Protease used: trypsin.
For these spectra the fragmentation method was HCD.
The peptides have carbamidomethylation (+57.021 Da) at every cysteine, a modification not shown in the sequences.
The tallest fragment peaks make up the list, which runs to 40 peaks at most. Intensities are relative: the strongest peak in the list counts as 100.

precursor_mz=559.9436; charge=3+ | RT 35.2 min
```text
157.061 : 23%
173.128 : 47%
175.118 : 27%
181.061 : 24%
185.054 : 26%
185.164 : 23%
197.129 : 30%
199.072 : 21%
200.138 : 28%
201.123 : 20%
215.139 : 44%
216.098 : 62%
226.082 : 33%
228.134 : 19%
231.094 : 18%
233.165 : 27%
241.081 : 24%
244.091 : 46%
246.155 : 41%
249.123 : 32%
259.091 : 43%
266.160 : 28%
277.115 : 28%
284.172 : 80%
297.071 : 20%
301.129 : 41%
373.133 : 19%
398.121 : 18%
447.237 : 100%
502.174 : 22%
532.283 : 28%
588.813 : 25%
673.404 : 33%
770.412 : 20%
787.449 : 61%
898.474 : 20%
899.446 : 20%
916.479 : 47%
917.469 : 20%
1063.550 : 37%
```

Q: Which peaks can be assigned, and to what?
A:
y2+ 284.172
y3+ 447.237
y5+ 673.404
y6+ 787.449
y7+ 916.479
y8+ 1063.550
y8++ 532.283
y9++ 588.813
b2+ 244.091
b3+ 373.133
b4+ 502.174
y2-H2O+ 266.160
y6-NH3+ 770.412
y7-H2O+ 898.474
y7-NH3+ 899.446
b2-H2O+ 226.082
a2+ 216.098
int NL-CO 200.138
int NL 228.134
int EE-CO 231.094
int EE-H2O 241.081
int FE-CO 249.123
int EE 259.091
int FE 277.115
int YH 301.129

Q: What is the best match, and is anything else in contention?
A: NEEELFENLIYHK - 99%

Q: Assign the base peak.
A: m/z 447.237 is assigned as y3+, that is, the last 3 residues (YHK), charge 1+.

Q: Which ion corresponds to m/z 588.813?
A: The m/z 588.813 peak is y9++, meaning the last 9 residues (LFENLIYHK), charge 2+.

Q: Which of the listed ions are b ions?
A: b2, b3 and b4.

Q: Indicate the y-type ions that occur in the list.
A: y2, y3, y5, y6, y7, y8 and y9.